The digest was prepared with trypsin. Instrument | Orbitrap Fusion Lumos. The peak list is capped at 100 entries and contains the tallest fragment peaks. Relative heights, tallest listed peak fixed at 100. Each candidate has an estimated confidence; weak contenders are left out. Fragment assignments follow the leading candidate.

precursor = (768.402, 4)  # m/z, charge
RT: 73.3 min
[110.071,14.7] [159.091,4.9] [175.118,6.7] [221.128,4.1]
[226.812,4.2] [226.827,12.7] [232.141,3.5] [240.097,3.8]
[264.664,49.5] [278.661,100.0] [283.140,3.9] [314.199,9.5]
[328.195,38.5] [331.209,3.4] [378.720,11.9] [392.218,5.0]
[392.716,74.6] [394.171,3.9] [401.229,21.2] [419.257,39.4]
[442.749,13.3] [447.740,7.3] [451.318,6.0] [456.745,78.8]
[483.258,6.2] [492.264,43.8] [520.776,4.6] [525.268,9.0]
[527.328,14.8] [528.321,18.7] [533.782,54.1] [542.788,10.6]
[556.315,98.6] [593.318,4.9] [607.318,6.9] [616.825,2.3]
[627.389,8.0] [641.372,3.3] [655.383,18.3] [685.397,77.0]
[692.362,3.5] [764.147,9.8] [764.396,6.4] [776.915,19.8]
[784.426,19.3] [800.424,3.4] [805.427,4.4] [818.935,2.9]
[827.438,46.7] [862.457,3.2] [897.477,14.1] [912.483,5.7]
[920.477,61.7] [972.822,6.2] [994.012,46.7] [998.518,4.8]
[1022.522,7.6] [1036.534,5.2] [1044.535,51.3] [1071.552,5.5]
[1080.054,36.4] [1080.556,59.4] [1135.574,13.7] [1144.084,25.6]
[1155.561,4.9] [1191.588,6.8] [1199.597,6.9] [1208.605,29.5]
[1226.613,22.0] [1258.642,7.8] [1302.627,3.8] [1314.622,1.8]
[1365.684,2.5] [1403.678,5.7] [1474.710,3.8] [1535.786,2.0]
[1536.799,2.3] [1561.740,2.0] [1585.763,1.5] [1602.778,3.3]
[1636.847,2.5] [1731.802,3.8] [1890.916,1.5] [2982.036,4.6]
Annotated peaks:
278.661  b3^2
556.315  b3
456.745  b6^2
685.397  y7
392.716  b5^2
920.477  y17^2
1080.556  y20^2+i
533.782  b8-H2O^2
1044.535  y19^2
827.438  y16^2
994.012  y18^2
492.264  b7^2
419.257  b2
328.195  b4^2
1080.054  y20^2
1208.605  y22^2
1144.084  y21^2
1226.613  y12
776.915  y15^2
784.426  b5
528.321  a3
655.383  b4
527.328  y5
110.071  Imm-H
897.477  y9
1135.574  y21-NH3^2
542.788  b8^2
764.147  precursor-NH3^4
627.389  a4
447.740  b6-H2O^2
607.318  b9-H2O^2
1199.597  y22-H2O^2
175.118  y1
764.396  precursor-NH3^4+i
483.258  b7-H2O^2
912.483  b6
159.091  Imm-W
998.518  y10
232.141  y2
331.209  y3
800.424  y8
1636.847  y16-NH3
1365.684  y13-NH3
1536.799  y15-NH3+i
1535.786  y15-NH3
Proposed sequence: (+304.21)-GGHVEQATFWTGLRPMTPDGTPVVGR (confident)
PTMs: a TMTpro tag on the N-terminus; Elemental formula: C130[13C]7H213N37[15N]2O39S; Monoisotopic mass: 3069.5779 Da; Share of listed intensity explained: 82%; Bonds covered: 19 of 25; Measured neutral mass: 3069.579 Da; Residues the ladder does not order: G1-G2, G12-R14, P15-M16, G20-T21, P22-V23